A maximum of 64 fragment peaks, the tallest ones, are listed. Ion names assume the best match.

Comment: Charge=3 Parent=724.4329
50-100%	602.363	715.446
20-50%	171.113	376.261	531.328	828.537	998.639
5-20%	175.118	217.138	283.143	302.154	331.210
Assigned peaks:
m/z 175.118: y1 +R
m/z 331.210: y3 +GV
m/z 531.328: y5 +SL
m/z 602.363: y6 +A
m/z 715.446: y7 +L
m/z 828.537: y8 +L
m/z 998.639: y10 +GL
m/z 171.113: b2 +GL
m/z 302.154: b3 +M
Assignment: GLMITSLATTALGLLLASLGVR
Probability: 90%
Chemical formula: C97H175N25O28S
Precursor error: +0.4 ppm
Backbone bonds with an ion: 9 of 21
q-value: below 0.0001
Protein: Claudin-23 (Cldn23, Q9D7D7)
Protein positions: 82-103
Organism: Mus musculus

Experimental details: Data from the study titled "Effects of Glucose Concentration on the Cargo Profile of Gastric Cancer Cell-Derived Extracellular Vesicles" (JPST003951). Organism of origin: Mus musculus. Experimental condition: strain: GAN-KP gastric cancer cells; material: extracellular vesicles from conditioned medium. The digesting enzyme was trypsin. Instrument used: Q Exactive.